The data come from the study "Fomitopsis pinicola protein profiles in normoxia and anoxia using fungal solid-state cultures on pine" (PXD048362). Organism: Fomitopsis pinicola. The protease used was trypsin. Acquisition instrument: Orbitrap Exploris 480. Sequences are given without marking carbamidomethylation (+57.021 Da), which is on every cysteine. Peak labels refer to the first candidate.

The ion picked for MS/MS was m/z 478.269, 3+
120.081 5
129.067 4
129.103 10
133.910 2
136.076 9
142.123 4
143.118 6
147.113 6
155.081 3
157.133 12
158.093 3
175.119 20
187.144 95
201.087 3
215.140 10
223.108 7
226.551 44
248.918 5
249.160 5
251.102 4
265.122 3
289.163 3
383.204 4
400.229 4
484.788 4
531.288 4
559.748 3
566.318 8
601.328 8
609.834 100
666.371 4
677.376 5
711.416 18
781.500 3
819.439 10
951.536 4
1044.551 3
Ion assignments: 175.119 -> y1 +R; 400.229 -> y3 +PQ; 711.416 -> y6 +PTL; 484.788 -> y8++ +TR; 566.318 -> y9++ +Y; 609.834 -> y10++ +S; 666.371 -> y11++ +I; 215.140 -> b2 +TI; 819.439 -> b7; 158.093 -> y1-NH3; 383.204 -> y3-NH3; 951.536 -> y8-NH3; 601.328 -> y10-NH3++; 187.144 -> a2; 223.108 -> SY-CO internal; 251.102 -> SY internal; 136.076 -> imm Y
Peptide candidates:
- TISYTRPTLPQR, probability 0.99
Modified residues: none | Calculated monoisotopic mass: 1431.7834 Da | Explained intensity: 70% | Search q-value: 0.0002 | Precursor neutral mass: 1431.785 Da | Residues the ladder does not order: T5-R6, T8-L9, P10-Q11